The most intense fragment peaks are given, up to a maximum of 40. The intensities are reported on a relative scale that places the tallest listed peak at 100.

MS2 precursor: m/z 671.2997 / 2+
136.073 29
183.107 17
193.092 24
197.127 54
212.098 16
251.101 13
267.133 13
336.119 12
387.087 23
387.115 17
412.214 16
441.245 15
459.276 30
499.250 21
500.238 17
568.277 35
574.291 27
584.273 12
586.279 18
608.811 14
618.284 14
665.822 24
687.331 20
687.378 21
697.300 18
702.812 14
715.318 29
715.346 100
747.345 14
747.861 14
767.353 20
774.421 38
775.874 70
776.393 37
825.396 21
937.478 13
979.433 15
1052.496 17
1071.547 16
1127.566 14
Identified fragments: 459.28 [y4] | 574.29 [y5] | 687.38 [y6] | 774.42 [y7] | 937.48 [y8] | 1052.50 [y9]
Shortlist:
* EC[Carbamidomethyl]DYSIDGINR: 0.99
Mass error: +13.5 ppm; Backbone bonds with an ion: 6 of 10; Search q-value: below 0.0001; Source protein: Talin-2 (TLN2, Q9Y4G6); Location: 1662-1672; Precursor neutral mass: 1340.585 Da

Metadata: organism=Homo sapiens. The peptides come from proteins digested with trypsin. Recorded on TripleTOF 5600.